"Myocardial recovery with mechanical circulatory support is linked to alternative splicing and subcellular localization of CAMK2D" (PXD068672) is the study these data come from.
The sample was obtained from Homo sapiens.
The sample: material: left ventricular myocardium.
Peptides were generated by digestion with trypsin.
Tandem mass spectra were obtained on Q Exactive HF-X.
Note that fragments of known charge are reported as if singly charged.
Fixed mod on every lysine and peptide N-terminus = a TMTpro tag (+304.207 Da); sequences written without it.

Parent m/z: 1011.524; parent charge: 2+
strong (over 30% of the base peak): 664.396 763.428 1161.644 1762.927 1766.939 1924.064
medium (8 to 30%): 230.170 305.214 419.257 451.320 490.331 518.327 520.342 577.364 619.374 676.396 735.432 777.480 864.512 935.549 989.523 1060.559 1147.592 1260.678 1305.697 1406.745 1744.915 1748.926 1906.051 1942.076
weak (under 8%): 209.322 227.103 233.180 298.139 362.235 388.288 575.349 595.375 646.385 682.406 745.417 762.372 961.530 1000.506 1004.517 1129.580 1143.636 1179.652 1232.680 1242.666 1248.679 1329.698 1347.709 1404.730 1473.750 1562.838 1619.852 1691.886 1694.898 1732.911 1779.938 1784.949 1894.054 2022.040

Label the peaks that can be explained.
m/z 763.428: b6+
m/z 1161.644: y9-H3PO4+
m/z 664.396: y4-H3PO4+
m/z 518.327: b3+
m/z 989.523: b8+
m/z 577.364: y3-H3PO4+
m/z 619.374: b4+
m/z 451.320: y1+
m/z 864.512: y6-H3PO4+
m/z 1147.592: b10+
m/z 676.396: b5+
m/z 1060.559: b9+
m/z 735.432: a6+
m/z 305.214: whole tag
m/z 935.549: y7-H3PO4+
m/z 490.331: a3+
m/z 419.257: b2+
m/z 1305.697: y11-H3PO4+
m/z 1260.678: b11+
m/z 1406.745: y12-H3PO4+
m/z 777.480: y5-H3PO4+
m/z 520.342: y2-H3PO4+
m/z 362.235: b1+
m/z 745.417: b6-H2O+
m/z 1242.666: b11-H2O+
m/z 1347.709: b12+
m/z 1129.580: b10-H2O+
m/z 1248.679: y10-H3PO4+
m/z 2022.040: p+
m/z 1473.750: b14-H3PO4+
m/z 298.139: int PEA
m/z 762.372: y4+
m/z 1329.698: b12-H2O+
m/z 1404.730: b13+
m/z 1562.838: y14-H3PO4+
m/z 961.530: a8+
m/z 1232.680: a11+
m/z 227.103: int PE

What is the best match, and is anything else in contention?
GGVTGSPEASISGS(+79.97)K
Certainty: 0.99

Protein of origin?
Neuroblast differentiation-associated protein AHNAK (AHNAK, Q09666), residues 5726 to 5740.

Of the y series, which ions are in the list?
y1 and y4.

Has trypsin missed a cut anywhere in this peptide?
It has none.